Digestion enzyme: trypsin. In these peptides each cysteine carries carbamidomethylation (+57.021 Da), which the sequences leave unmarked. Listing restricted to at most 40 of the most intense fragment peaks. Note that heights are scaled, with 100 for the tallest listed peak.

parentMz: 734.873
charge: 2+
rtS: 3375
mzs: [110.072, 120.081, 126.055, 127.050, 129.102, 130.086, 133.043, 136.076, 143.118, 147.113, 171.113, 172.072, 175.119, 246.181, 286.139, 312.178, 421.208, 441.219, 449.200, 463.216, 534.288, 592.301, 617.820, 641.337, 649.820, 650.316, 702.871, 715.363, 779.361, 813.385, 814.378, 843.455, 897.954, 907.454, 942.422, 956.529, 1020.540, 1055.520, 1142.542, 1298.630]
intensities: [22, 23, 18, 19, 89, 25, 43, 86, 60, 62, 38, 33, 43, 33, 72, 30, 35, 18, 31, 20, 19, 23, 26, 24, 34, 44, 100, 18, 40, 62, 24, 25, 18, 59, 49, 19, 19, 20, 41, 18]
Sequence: AE(me)AYLKEAGM(ox)EVK - high
Chemical formula: C64H105N15O22S
Calculated monoisotopic mass: 1467.7279 Da
Intensity explained: 53%
Backbone bonds with an ion: 7 of 12
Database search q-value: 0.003
Residues the ladder does not order: A1-A3, A8-E11
Identified fragments:
ion	m/z
y1	147.113
y2	246.181
y6	650.316
y7	779.361
y8	907.454
y9	1020.540
y10²⁺	592.301
b3	286.139
b4	449.200
y1-H2O	129.102
y1-NH3	130.086
y7-CH4SO	715.363
y8-CH4SO	843.455
a4	421.208
parent-CH4SO²⁺	702.871
internal YLKE	534.288
Y immonium	136.076